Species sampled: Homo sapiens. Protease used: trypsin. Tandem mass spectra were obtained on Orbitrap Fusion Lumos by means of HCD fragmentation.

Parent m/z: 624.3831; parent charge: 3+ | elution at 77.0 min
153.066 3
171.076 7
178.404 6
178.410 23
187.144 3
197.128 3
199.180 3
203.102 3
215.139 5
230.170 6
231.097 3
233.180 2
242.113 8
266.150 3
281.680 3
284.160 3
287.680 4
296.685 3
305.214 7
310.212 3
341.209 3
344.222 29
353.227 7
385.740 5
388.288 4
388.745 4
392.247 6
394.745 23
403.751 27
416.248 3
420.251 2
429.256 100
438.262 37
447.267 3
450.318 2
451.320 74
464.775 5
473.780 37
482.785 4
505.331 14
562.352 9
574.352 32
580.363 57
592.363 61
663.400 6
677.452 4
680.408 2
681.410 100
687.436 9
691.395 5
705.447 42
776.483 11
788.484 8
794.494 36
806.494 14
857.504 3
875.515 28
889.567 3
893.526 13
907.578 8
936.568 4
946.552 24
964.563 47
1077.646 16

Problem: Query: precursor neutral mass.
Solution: 1870.127 Da, calculated as (m/z − 1.00728) × 3.

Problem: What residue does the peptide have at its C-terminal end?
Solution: It is lysine (K).

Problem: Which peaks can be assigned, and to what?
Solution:
| m/z | ion |
|---|---|
| 451.320 | y1 +K(tmtpro) |
| 580.363 | y2 +E |
| 681.410 | y3 +T |
| 341.209 | y3²⁺ |
| 794.494 | y4 +L |
| 907.578 | y5 +L |
| 392.247 | b1 +(tmtpro)-S |
| 505.331 | b2 +I |
| 592.363 | b3 +S |
| 705.447 | b4 +I |
| 806.494 | b5 +T |
| 893.526 | b6 +S |
| 964.563 | b7 +A |
| 1077.646 | b8 +L |
| 562.352 | y2-H2O |
| 281.680 | y2-H2O²⁺ |
| 663.400 | y3-H2O |
| 776.483 | y4-H2O |
| 388.745 | y4-H2O²⁺ |
| 889.567 | y5-H2O |
| 574.352 | b3-H2O |
| 687.436 | b4-H2O |
| 788.484 | b5-H2O |
| 875.515 | b6-H2O |
| 946.552 | b7-H2O |
| 677.452 | a4 |
| 936.568 | a7 |
| 187.144 | int. IT-CO |
| 197.128 | int. IT-H2O |
| 203.102 | int. TE-CO |
| 215.139 | int. IT |
| 231.097 | int. TE |
| 305.214 | cleaved tag |

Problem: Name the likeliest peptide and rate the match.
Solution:
1. (tmtpro)-SISITSALLTEK(tmtpro) | secure

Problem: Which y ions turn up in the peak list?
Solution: y1, y2, y3, y4 and y5.